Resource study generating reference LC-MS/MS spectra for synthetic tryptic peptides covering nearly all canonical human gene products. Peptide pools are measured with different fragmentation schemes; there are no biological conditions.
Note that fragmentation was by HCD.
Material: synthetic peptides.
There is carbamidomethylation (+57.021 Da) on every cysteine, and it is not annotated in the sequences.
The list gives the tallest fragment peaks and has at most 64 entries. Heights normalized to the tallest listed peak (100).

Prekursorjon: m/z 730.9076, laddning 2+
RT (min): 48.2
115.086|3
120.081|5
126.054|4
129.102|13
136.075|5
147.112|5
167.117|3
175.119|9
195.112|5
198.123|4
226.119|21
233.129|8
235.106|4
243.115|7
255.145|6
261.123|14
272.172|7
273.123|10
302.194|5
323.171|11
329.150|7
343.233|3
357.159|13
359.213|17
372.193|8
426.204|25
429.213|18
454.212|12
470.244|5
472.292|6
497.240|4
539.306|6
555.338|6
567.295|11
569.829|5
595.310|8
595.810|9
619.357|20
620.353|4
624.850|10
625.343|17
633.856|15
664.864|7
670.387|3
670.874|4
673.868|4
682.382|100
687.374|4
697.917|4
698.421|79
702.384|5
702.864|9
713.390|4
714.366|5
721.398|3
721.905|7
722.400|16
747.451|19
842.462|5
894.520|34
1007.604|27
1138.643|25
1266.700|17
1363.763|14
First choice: PPQMLFKFLSPR
Probability: 99%
Elemental formula: C70H109N17O15S; Neutral mass: 1459.801 Da
Annotated peaks: F immonium (120.08), a2 (167.12), y1 (175.12), b2 (195.11), int(PQ-CO) (198.12), int(PQ) (226.12), y2-NH3 (255.15), y2 (272.17), b3 (323.17), int(PQM) (357.16), b4 (454.21), int(PQML) (470.24), y4 (472.29), b5 (567.30), y9++ (569.83), y5 (619.36), y10-H2O++ (624.85), y10-NH3++ (625.34), y10++ (633.86), y11-NH3++ (673.87), y11++ (682.38), b6 (714.37), precursor-H2O++ (721.91), precursor-NH3++ (722.40), y6 (747.45), b7 (842.46), y7 (894.52), y8 (1007.60), y9 (1138.64), y10 (1266.70), y11 (1363.76)